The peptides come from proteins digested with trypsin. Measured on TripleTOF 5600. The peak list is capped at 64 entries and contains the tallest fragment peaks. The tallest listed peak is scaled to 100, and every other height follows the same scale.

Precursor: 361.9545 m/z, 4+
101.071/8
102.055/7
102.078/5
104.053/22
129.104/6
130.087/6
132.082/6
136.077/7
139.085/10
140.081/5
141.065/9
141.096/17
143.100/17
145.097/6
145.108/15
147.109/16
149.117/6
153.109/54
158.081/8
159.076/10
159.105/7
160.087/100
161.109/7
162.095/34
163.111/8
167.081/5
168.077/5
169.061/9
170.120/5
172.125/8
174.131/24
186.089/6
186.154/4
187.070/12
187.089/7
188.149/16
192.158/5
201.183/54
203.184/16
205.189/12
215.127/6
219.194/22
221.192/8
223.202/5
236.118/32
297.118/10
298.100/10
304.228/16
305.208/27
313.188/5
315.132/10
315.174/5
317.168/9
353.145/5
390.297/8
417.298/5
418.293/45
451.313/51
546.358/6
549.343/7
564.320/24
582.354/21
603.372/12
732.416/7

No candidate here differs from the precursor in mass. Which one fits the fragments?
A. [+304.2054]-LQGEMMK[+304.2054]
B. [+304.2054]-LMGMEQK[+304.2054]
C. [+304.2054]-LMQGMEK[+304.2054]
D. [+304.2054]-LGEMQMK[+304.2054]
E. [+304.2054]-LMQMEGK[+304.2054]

A, sequence [+304.2054]-LQGEMMK[+304.2054]. The b and y ion matches total 6 for A, 3 for B, 3 for C, 3 for D and 3 for E.

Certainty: 0.99
Ions assigned:
101.071  Imm-Q
102.055  Imm-E
104.053  Imm-M
305.208  cleaved tag
390.297  a1
418.293  b1
451.313  y1
546.358  b2
582.354  y2
603.372  b3
732.416  b4